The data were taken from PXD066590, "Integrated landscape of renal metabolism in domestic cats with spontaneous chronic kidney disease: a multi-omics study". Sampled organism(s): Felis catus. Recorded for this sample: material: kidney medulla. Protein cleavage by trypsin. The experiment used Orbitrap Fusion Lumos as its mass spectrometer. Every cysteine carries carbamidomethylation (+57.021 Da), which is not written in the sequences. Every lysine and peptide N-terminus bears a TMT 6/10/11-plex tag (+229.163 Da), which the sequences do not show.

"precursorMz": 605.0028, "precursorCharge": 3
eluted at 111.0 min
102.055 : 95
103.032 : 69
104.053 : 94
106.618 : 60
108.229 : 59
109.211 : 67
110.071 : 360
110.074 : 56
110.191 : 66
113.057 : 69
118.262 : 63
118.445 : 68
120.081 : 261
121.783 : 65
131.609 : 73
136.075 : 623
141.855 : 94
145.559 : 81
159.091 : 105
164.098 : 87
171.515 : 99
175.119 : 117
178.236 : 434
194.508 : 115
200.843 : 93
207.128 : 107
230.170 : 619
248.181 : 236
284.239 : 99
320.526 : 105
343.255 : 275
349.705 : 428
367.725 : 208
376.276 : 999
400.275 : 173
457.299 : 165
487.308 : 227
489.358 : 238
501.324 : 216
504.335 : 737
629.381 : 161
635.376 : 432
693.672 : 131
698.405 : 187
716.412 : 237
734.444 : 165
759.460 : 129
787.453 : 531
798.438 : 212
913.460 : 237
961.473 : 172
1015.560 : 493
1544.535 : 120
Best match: GITQSALDYMQK
ID confidence: 98%
Formula: C74[13C]8H135N17[15N]2O24S
Theoretical neutral mass: 1811.9857 Da
Error: +0.5 ppm
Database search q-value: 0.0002
Precursor neutral mass: 1811.987 Da
Peaks accounted for: [(104.053, "M immonium"), (136.075, "Y immonium"), (230.170, "intact tag"), (376.276, "y1"), (400.275, "b2"), (487.308, "y2-NH3"), (501.324, "b3"), (504.335, "y2"), (629.381, "b4"), (635.376, "y3"), (698.405, "b5-H2O"), (716.412, "b5"), (759.460, "a6"), (787.453, "b6"), (798.438, "y4"), (913.460, "y5"), (1015.560, "b8")]